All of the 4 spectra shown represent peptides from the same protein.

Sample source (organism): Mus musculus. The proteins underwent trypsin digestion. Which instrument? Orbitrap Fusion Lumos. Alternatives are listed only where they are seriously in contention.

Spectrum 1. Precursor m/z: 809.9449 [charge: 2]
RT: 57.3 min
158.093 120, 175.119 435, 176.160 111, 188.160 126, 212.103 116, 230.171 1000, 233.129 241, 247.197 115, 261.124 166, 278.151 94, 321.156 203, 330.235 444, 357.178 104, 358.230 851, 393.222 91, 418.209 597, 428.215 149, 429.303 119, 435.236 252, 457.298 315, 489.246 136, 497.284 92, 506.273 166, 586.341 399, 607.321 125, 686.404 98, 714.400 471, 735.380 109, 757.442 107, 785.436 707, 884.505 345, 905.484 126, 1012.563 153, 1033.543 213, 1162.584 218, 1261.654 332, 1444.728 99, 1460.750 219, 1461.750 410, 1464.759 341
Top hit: (+229.16)-QVEQAVQTAPYR (near certain, 99%)
Fragment assignments:
y1 +R	175.12
y3 +PY	435.24
y4 +A	506.27
y5 +T	607.32
y6 +Q	735.38
y8 +AV	905.48
y9 +Q	1033.54
y10 +E	1162.58
y11 +V	1261.65
b1 +(+229.16)-Q	358.23
b2 +V	457.30
b3 +E	586.34
b4 +Q	714.40
b5 +A	785.44
b6 +V	884.51
b7 +Q	1012.56
y1-NH3	158.09
y2-NH3	321.16
y3-NH3	418.21
y4-NH3	489.25
a1	330.24
a2	429.30
a4	686.40
a5	757.44
PY-CO internal	233.13
PY internal	261.12
VEQ internal	357.18
VEQA internal	428.22
intact tag	230.17

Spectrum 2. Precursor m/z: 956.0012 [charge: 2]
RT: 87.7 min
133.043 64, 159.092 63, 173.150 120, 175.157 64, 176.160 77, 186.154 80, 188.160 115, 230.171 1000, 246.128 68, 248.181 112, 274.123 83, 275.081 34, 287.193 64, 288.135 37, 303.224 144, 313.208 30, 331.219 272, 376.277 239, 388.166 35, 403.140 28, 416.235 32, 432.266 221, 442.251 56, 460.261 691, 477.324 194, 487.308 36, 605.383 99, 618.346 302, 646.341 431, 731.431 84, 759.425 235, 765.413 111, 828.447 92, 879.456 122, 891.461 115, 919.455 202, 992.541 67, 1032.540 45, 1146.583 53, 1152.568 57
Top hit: (+229.16)-TEWLC(+57.02)LNC(+57.02)QTK(+229.16) (near certain, 99%)
Fragment assignments:
y1 +K(+229.16)	376.28
y2 +T	477.32
y3 +Q	605.38
y4 +C(+57.02)	765.41
y5 +N	879.46
y6 +L	992.54
y7 +C(+57.02)	1152.57
b1 +(+229.16)-T	331.22
b2 +E	460.26
b3 +W	646.34
b4 +L	759.43
b5 +C(+57.02)	919.46
b6 +L	1032.54
b7 +N	1146.58
b2-H2O	442.25
a1	303.22
a2	432.27
a3	618.35
a4	731.43
a5	891.46
LC(+57.02)-CO internal	246.13
LC(+57.02) internal	274.12
NC(+57.02) internal	275.08
C(+57.02)LN internal	388.17
NC(+57.02)Q internal	403.14
immonium C(cam)	133.04
immonium W	159.09
intact tag	230.17

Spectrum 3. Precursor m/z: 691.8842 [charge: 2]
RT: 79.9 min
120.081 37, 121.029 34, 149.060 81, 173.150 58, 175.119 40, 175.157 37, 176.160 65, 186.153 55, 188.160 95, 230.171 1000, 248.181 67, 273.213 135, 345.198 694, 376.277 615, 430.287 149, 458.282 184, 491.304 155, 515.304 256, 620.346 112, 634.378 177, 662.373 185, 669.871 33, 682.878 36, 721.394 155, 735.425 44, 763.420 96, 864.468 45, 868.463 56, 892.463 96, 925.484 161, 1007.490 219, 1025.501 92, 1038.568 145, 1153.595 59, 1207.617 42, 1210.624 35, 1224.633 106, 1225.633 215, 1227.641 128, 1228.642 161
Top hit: (+229.16)-DLGFTEDK(+229.16) (near certain, 99%)
Fragment assignments:
y1 +K(+229.16)	376.28
y2 +D	491.30
y3 +E	620.35
y4 +T	721.39
y5 +F	868.46
y6 +G	925.48
y7 +L	1038.57
b1 +(+229.16)-D	345.20
b2 +L	458.28
b3 +G	515.30
b4 +F	662.37
b5 +T	763.42
b6 +E	892.46
b7 +D	1007.49
a2	430.29
a4	634.38
a5	735.43
a6	864.47
precursor-H2O^2+	682.88
immonium F	120.08
intact tag	230.17

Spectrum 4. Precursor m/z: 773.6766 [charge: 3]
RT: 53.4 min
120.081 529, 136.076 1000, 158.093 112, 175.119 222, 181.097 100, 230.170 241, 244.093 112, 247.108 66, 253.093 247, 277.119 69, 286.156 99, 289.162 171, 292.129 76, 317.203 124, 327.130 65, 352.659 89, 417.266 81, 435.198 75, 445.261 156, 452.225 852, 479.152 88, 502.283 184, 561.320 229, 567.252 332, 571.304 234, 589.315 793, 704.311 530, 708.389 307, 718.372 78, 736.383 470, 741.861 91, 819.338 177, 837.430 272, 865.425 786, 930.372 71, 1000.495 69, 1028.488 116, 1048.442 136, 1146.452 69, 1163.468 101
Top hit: (+229.16)-SQGSFEYQDTQDHDYGGR (near certain, 99%)
Fragment assignments:
y1 +R	175.12
y3 +GG	289.16
y4 +Y	452.23
y5 +D	567.25
y6 +H	704.31
y6^2+	352.66
y7 +D	819.34
y9 +TQ	1048.44
y10 +D	1163.47
b1 +(+229.16)-S	317.20
b2 +Q	445.26
b3 +G	502.28
b4 +S	589.32
b5 +F	736.38
b6 +E	865.43
b7 +Y	1028.49
y1-NH3	158.09
y4-NH3	435.20
y8-NH3	930.37
y10-NH3	1146.45
b4-H2O	571.30
b5-H2O	718.37
a2	417.27
a4	561.32
a5	708.39
a6	837.43
a7	1000.50
QD internal	244.09
DH internal	253.09
FE internal	277.12
YQ internal	292.13
immonium F	120.08
immonium Y	136.08
intact tag	230.17

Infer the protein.
Protein bassoon (Bsn, O88737).